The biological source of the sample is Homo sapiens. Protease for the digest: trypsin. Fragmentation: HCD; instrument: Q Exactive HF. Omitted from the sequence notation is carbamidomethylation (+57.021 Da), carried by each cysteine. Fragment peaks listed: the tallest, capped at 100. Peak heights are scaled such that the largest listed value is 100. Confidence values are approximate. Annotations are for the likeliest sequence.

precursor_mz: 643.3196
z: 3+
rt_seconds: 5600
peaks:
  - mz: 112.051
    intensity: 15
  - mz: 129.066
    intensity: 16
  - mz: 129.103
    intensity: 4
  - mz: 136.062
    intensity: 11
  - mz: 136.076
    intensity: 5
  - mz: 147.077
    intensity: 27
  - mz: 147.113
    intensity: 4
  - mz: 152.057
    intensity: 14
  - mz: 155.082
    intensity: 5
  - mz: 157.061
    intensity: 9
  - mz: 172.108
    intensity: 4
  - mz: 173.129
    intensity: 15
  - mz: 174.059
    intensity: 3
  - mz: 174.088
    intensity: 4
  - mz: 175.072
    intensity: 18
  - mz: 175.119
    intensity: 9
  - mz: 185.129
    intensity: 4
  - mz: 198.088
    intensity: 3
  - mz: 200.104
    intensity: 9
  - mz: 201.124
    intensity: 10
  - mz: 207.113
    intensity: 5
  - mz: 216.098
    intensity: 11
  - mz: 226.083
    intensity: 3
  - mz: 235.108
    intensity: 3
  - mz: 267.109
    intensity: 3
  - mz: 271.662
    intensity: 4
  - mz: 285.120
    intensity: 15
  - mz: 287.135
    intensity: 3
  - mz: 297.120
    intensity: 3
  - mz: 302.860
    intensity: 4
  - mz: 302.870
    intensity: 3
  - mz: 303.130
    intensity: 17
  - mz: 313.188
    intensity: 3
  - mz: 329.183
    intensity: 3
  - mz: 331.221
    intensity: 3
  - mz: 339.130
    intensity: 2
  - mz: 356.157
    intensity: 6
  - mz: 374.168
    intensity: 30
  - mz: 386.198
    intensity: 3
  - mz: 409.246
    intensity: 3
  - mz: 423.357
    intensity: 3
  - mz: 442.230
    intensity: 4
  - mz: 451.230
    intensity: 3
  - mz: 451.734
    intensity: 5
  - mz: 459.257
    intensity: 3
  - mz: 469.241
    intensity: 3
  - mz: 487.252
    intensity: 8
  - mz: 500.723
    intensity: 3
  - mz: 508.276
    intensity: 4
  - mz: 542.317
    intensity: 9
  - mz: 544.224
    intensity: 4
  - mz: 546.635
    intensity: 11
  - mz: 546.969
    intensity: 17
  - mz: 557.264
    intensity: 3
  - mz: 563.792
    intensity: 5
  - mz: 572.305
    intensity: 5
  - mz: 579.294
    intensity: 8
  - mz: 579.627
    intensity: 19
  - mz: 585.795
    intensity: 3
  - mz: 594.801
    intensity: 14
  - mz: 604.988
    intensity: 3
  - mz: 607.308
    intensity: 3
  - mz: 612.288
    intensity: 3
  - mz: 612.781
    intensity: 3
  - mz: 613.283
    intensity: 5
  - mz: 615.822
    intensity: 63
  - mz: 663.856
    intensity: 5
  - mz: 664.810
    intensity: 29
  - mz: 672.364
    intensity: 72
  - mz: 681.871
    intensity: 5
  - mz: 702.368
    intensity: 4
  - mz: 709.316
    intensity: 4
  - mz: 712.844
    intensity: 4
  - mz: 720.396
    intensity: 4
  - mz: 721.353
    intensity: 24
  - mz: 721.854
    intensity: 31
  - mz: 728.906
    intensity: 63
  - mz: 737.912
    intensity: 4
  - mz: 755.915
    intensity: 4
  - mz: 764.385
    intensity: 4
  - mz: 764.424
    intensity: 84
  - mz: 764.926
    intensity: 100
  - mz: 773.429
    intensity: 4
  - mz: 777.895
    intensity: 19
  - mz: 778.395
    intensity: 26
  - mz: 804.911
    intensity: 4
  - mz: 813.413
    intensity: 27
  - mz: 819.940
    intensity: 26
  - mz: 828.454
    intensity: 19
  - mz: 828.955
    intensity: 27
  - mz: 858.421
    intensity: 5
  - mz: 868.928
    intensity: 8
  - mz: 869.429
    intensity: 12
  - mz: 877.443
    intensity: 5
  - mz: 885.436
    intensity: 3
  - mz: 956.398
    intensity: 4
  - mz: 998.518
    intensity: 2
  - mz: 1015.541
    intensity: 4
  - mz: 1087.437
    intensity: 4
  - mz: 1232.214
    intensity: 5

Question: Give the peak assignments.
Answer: 136.076 (Imm-Y), 147.077 (a2+), 157.061 (b2-H2O+), 172.108 (int(QA-CO)), 173.129 (int(LS-CO)), 175.072 (b2+), 175.119 (y1+), 185.129 (int(AL)), 198.088 (int(SQ-H2O)), 200.104 (int(QA)), 201.124 (int(LS)), 216.098 (int(SQ)), 271.662 (y4++), 285.120 (b3-H2O+), 287.135 (int(SQA)), 303.130 (b3+), 313.188 (int(QAL)), 329.183 (int(LSQ)), 331.221 (y2+), 356.157 (b4-H2O+), 374.168 (b4+), 451.734 (y7-H3PO4++), 459.257 (a5+), 469.241 (b5-H2O+), 487.252 (b5+), 500.723 (y7++), 508.276 (y8-H3PO4++), 542.317 (y4+), 557.264 (y8++), 572.305 (y9-H3PO4++), 612.288 (y9-H2O++), 612.781 (y9-NH3++), 613.283 (y9-NH3++ 13C), 615.822 (y10-H3PO4++), 664.810 (y10++), 672.364 (y11-H3PO4++), 709.316 (y5+), 712.844 (y11-NH3++), 721.353 (y11++), 721.854 (y11++ 13C), 728.906 (y12-H3PO4++), 764.424 (y13-H3PO4++), 764.926 (y13-H3PO4++ 13C), 777.895 (y12++), 778.395 (y12++ 13C), 813.413 (y13++), 828.454 (y14-H3PO4++), 828.955 (y14-H3PO4++ 13C), 868.928 (y14-NH3++), 869.429 (y14-NH3++ 13C), 877.443 (y14++), 1015.541 (y8-H3PO4+)

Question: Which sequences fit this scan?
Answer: SSQALLSQLYQS(+79.97)PNRR (confidence 99%)

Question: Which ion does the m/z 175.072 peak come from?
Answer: Peak at m/z 175.072, assigned b2+: the first 2 residues (SS), charge 1+.